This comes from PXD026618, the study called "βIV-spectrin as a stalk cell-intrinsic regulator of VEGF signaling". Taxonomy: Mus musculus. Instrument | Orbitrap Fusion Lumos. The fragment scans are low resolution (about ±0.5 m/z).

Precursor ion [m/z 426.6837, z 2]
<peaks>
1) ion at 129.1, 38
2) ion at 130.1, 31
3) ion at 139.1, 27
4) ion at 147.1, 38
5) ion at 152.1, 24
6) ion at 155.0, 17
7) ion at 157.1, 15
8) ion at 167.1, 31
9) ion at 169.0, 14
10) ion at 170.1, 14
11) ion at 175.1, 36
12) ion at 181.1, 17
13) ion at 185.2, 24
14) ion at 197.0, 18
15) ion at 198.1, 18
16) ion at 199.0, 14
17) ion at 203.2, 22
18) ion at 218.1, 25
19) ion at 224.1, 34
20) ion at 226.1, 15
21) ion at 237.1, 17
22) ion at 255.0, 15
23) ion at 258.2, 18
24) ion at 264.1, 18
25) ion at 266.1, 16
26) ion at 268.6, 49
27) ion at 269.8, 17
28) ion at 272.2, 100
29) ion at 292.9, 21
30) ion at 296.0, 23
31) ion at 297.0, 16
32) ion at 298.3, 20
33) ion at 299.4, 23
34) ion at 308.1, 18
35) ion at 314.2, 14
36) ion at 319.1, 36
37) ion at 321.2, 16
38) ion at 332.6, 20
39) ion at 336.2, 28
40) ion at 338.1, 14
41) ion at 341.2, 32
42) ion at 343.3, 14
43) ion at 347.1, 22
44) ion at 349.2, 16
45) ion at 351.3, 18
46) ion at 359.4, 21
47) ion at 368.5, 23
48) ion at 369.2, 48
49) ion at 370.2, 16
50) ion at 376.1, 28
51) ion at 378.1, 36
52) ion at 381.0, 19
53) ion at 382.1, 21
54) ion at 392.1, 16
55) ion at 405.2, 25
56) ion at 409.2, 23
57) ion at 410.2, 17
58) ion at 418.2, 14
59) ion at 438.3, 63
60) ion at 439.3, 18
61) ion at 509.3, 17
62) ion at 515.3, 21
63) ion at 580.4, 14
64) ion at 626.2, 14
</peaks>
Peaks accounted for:
175.1: y1
272.2: y2
296.0: b2
157.1: y1-H2O
626.2: y6-H3PO4
198.1: b2-H3PO4
369.2: a3
378.1: precursor-H3PO4++
Rank 1: QS[+79.9663]TPSPR (probable, 85%); or SPSPGAT[+79.9663]R (outside chance, 10%)
More than one sequence is compatible with the scan.
Chemical formula: C31H54N11O15P
Precursor error: -1.2 ppm
Share of listed intensity explained: 19%
Bonds covered: 3 of 6
Precursor neutral mass: 851.353 Da